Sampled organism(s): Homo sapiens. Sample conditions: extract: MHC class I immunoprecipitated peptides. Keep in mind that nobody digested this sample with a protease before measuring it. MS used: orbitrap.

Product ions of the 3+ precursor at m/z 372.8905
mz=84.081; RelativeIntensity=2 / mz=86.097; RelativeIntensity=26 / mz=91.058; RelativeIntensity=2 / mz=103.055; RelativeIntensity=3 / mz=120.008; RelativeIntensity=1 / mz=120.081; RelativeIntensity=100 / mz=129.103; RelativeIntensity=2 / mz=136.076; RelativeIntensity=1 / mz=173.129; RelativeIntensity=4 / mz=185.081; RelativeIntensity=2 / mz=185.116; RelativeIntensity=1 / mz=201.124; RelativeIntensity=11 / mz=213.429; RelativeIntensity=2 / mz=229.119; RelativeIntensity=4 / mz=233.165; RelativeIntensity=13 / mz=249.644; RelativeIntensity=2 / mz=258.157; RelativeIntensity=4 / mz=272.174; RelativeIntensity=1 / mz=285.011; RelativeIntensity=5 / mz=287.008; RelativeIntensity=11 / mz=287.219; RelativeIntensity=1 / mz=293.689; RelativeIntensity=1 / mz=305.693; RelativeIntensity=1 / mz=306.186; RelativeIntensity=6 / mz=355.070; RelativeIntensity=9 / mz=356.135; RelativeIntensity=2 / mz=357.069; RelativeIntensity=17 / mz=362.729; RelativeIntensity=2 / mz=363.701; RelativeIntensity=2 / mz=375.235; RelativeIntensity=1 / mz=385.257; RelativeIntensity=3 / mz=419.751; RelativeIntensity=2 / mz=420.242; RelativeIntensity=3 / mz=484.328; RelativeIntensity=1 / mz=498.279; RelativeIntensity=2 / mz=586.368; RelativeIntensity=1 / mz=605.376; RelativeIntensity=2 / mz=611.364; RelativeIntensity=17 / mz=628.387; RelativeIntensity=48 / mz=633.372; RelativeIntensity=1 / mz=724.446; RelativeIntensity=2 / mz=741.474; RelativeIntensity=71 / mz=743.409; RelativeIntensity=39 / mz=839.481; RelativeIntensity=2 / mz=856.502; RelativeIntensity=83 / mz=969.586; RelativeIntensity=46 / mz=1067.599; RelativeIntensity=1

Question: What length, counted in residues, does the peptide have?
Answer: It has 9 residues.

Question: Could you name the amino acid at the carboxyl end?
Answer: Residue: leucine or isoleucine (L/I).

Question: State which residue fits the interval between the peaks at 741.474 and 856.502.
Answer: The residue mass of aspartate (D) is 115.027, which matches the gap of 115.028.

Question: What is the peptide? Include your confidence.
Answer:
* FLDIPRSRL (0.99)

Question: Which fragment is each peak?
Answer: 120.081 is imm F; 856.502 is y7; 741.474 is y6; 628.387 is y5; 969.586 is y8; 86.097 is imm L/I; 611.364 is y5-NH3; 233.165 is a2; 201.124 is internal LD-CO; 306.186 is y5-NH3^2; 229.119 is internal LD; 420.242 is y7-NH3^2; 362.729 is y6-NH3^2; 419.751 is y7-H2O^2; 724.446 is y6-NH3; 839.481 is y7-NH3; 305.693 is y5-H2O^2; 375.235 is y3

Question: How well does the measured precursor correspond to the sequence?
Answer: Referenced to the computed m/z of 372.8890, the error is +4.1 ppm.